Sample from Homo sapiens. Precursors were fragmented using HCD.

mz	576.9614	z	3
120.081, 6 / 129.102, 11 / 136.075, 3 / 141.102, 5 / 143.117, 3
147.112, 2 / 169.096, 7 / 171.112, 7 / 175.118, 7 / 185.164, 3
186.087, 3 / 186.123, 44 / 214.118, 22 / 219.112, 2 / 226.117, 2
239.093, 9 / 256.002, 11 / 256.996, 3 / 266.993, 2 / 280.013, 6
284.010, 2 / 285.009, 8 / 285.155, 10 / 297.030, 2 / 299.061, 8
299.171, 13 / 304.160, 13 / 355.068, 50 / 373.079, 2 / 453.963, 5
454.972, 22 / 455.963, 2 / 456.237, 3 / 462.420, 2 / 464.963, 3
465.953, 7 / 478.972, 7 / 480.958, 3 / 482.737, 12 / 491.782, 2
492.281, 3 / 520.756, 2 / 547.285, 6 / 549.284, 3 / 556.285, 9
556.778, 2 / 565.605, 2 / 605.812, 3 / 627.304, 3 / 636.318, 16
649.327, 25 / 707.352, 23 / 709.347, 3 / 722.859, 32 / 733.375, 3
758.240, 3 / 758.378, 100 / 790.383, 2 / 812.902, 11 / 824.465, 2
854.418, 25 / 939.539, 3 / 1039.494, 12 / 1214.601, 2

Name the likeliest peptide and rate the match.
NVAFSVAEGARPPEER [99%]

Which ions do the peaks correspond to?
120.081 -> Imm-F, 143.117 -> int(VA-28), 171.112 -> int(VA), 175.118 -> y1, 186.123 -> a2, 214.118 -> b2, 219.112 -> int(AF), 285.155 -> b3, 304.160 -> y2, 456.237 -> y8^2, 520.756 -> y9^2, 605.812 -> y11^2, 627.304 -> y5, 649.327 -> y12^2, 722.859 -> y13^2, 758.378 -> y14^2